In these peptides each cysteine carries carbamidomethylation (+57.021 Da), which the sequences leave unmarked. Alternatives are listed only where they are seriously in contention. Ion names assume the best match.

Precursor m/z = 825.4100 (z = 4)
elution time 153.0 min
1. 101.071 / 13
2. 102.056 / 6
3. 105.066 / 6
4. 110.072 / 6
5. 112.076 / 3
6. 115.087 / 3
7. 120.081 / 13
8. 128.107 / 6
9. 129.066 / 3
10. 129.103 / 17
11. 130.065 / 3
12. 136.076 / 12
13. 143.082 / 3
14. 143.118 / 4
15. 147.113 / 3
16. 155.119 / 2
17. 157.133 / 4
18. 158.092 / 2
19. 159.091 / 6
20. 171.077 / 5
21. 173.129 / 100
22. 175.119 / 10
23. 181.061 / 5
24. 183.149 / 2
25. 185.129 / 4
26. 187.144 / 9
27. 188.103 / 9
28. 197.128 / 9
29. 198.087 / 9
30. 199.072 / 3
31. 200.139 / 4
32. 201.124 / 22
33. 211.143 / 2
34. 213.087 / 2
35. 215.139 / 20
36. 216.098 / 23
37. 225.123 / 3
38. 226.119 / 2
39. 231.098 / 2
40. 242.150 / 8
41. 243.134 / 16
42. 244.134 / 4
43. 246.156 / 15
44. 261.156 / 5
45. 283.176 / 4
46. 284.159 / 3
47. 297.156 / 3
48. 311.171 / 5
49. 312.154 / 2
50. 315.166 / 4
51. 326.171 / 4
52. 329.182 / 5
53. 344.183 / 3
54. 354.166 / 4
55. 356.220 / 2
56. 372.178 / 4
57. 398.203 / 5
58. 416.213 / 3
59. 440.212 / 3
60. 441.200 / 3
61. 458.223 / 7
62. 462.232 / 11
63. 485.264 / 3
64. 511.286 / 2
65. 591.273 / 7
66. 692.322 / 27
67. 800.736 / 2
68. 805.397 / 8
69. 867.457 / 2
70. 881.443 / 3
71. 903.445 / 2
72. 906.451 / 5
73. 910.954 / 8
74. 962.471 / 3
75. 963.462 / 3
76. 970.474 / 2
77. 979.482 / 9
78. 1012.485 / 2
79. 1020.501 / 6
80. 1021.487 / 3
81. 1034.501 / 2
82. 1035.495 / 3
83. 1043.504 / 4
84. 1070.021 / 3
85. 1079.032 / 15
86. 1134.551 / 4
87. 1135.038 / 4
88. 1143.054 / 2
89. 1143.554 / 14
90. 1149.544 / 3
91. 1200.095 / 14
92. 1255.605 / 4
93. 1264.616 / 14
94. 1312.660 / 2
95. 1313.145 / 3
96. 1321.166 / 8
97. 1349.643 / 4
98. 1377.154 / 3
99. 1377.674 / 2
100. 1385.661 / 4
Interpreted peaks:
| m/z | ion |
|---|---|
| 101.07 | immonium Q |
| 102.06 | immonium E |
| 110.07 | immonium H |
| 158.09 | y_1-NH3 |
| 173.13 | a_2 |
| 175.12 | y_1 |
| 187.14 | TL-CO internal |
| 188.10 | y_3(2+) |
| 197.13 | TL-H2O internal |
| 198.09 | NT-H2O internal |
| 201.12 | b_2 |
| 213.09 | TE-H2O internal |
| 215.14 | TL internal |
| 216.10 | NT internal |
| 225.12 | LE-H2O internal |
| 231.10 | TE internal |
| 243.13 | LE internal |
| 246.16 | y_2 |
| 297.16 | b_3-H2O |
| 311.17 | NTL-H2O internal |
| 315.17 | b_3 |
| 326.17 | TLE-H2O internal |
| 329.18 | NTL internal |
| 344.18 | TLE internal |
| 354.17 | EIE-H2O internal |
| 356.22 | LEI internal |
| 372.18 | EIE internal |
| 398.20 | b_4-H2O |
| 416.21 | b_4 |
| 458.22 | NTLE internal |
| 462.23 | y_4 |
| 485.26 | LEIE internal |
| 511.29 | b_5-H2O |
| 591.27 | y_5 |
| 692.32 | y_6 |
| 906.45 | y_8 |
| 910.95 | y_16(2+) |
| 970.47 | y_17-H2O(2+) |
| 979.48 | y_17(2+) |
| 1020.50 | y_9 |
| 1034.50 | y_18-H2O(2+) |
| 1043.50 | y_18(2+) |
| 1070.02 | y_19-H2O(2+) |
| 1079.03 | y_19(2+) |
| 1134.55 | y_20-H2O(2+) |
| 1135.04 | y_20-NH3(2+) |
| 1143.55 | y_20(2+) |
| 1149.54 | y_10 |
| 1200.10 | y_21(2+) |
| 1255.61 | y_22-H2O(2+) |
| 1264.62 | y_22(2+) |
| 1321.17 | y_23(2+) |
| 1349.64 | y_12 |
| 1377.15 | y_24-NH3(2+) |
Peptide matches:
1) TVNTLEIELQ[+0.9840]AQHSLRDSLENTLTESEAR: confident, 98%
Formula: C137H228N40O54
Calculated mass: 3297.6325 Da
Mass error: -6.5 ppm
Explained intensity: 73%
Bonds covered: 21 of 28
Protein: Keratin, type I cuticular Ha2 (KRT32, Q14532)
Location: 318-346
Taxon: Homo sapiens
Precursor neutral mass: 3297.611 Da
Residues the ladder does not order: T1-V2, L5-E6, S14-D17, S18-L19, T22-L23

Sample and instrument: Species of origin: Homo sapiens. The sample: material: peripheral blood mononuclear cells; treatment: inflammatory stimulation; extract: nuclear proteins; method: Q Exactive LC-MS/MS. The sample was digested using trypsin. Fragmentation: HCD.